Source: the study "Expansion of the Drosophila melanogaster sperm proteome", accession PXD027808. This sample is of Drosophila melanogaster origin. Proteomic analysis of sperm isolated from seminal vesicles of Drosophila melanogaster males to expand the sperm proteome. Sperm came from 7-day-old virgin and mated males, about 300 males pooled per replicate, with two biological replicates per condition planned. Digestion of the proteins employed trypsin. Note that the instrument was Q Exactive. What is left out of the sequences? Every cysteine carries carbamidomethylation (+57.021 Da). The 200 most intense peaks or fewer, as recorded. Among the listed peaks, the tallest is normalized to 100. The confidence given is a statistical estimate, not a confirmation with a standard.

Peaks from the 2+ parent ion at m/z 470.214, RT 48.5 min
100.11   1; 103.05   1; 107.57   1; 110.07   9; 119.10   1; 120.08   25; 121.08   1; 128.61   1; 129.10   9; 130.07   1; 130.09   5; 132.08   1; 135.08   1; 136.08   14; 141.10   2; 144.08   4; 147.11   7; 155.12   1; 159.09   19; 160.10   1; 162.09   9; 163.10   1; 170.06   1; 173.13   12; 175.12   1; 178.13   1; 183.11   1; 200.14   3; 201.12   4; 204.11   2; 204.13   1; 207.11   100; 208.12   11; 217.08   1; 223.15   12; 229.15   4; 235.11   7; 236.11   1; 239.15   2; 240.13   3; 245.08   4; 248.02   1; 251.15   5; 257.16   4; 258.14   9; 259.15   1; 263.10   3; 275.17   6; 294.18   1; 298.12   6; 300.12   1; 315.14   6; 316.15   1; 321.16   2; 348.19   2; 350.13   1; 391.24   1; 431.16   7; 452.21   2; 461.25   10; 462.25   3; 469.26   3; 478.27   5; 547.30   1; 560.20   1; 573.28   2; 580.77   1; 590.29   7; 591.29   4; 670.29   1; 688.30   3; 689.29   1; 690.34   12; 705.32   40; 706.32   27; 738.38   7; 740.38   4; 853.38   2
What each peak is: 147.11 is y1 +K, 275.17 is y2 +Q, 461.25 is y3 +W, 590.29 is y4 +E, 705.32 is y5 +D, 235.11 is b2 +SF, 350.13 is b3 +D, 129.10 is y1-H2O, 130.09 is y1-NH3, 257.16 is y2-H2O, 258.14 is y2-NH3, 688.30 is y5-NH3, 207.11 is a2, 217.08 is int DE-CO, 245.08 is int DE, 263.10 is int FD, 315.14 is int WQ, 431.16 is int DEW, 120.08 is imm(F), 159.09 is imm(W), 121.08 is imm(F) isotope, 160.10 is imm(W) isotope, 208.12 is a2 isotope, 236.11 is b2 isotope, 259.15 is y2-NH3 isotope, 316.15 is int WQ isotope, 462.25 is y3 isotope, 591.29 is y4 isotope, 706.32 is y5 isotope
Peptide: SFDEWQK, high, 99%
Mods: none
Formula: C43H58N10O14
Calculated mass: 938.4134 Da
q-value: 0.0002
Observed mass: 938.413 Da